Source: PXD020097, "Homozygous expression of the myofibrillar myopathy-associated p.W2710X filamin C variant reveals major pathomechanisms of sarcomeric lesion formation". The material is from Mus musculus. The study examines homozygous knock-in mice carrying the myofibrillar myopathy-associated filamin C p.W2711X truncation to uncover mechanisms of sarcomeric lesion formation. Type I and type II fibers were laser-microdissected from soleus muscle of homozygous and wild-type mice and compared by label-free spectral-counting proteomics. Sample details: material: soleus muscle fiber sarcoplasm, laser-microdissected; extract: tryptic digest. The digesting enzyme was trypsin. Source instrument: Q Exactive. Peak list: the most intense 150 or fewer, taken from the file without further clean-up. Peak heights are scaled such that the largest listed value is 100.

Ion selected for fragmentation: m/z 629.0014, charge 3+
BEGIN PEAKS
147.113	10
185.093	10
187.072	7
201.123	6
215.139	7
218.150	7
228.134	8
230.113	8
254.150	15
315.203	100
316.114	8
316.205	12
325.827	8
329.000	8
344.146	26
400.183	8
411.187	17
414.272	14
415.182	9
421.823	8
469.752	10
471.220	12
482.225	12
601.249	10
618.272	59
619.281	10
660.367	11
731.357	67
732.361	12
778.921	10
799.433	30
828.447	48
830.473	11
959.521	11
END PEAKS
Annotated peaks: {"147.11": "y1 +K", "218.15": "y2 +A", "315.20": "y3 +P", "414.27": "y4 +V", "828.45": "y8", "230.11": "b2 +[+57.0215]-AT", "618.27": "b6", "731.36": "b7 +L", "201.12": "y2-NH3", "469.75": "y9-H2O++", "400.18": "b4-H2O", "471.22": "b5-H2O", "187.07": "GE internal", "228.13": "VQ internal", "316.11": "GEE internal", "415.18": "GEEV internal", "316.21": "y3 isotope", "619.28": "b6 isotope", "732.36": "b7 isotope"}
Candidate: [+57.0215]-ATSTAELVVQGEEVVPAK (tentative)
Measured neutral mass: 1883.982 Da